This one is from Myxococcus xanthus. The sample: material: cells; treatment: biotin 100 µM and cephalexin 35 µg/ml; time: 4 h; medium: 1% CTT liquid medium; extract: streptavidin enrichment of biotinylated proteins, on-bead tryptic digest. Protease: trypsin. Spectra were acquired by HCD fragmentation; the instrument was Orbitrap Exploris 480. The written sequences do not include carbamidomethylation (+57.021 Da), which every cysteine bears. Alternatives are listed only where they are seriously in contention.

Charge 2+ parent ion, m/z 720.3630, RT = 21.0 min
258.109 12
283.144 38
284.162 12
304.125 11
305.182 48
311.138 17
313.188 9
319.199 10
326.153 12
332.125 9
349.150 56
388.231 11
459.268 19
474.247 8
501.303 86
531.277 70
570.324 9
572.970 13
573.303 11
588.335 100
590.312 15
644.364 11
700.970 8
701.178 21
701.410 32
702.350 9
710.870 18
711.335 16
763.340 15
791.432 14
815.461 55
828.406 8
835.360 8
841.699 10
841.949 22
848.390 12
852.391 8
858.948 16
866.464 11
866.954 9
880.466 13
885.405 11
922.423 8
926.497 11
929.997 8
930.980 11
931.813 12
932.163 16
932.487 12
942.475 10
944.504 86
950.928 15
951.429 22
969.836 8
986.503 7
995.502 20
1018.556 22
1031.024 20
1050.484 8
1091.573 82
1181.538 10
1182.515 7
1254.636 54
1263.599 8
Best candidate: GQYFENISPVTGK
Estimated probability: 0.99
Mods: none; Precursor neutral mass: 1438.711 Da; Residues the ladder does not order: G1-Q2, N6-I7, P9-V10, T11-K13
Peaks accounted for: 305.182 [y3], 501.303 [y5], 588.335 [y6], 815.461 [y8], 944.504 [y9], 1091.573 [y10], 1254.636 [y11], 349.150 [b3], 852.391 [b7], 570.324 [y6-H2O], 926.497 [y9-H2O], 332.125 [b3-NH3], 835.360 [b7-NH3], 283.144 [int. YF-CO], 284.162 [int. SPV], 311.138 [int. YF]